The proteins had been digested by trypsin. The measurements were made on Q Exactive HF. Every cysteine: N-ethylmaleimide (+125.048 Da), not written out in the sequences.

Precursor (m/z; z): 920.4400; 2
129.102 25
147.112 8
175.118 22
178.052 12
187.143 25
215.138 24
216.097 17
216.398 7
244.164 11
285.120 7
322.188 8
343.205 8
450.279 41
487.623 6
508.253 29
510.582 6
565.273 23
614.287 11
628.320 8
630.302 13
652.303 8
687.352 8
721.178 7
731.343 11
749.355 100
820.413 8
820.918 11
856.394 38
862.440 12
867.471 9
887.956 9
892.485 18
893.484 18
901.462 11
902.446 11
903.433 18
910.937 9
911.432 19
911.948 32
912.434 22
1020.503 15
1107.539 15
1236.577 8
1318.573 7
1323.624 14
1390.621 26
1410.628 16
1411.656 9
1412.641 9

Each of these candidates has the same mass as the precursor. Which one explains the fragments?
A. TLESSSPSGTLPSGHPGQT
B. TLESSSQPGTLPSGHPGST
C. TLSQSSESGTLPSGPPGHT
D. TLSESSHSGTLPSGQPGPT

Selected: C, TLSQSSESGTLPSGPPGHT.

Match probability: 0.99
Fragment matches: 508.25: y5 | 565.27: y6 | 652.30: y7 | 749.36: y8 | 862.44: y9 | 1020.50: y11 | 1107.54: y12 | 1236.58: y13 | 1323.62: y14 | 1410.63: y15 | 215.14: b2 | 731.34: y8-H2O | 1411.66: b15-H2O | 1412.64: b15-NH3 | 187.14: a2 | 911.43: prec-H2O++ | 216.10: int SQ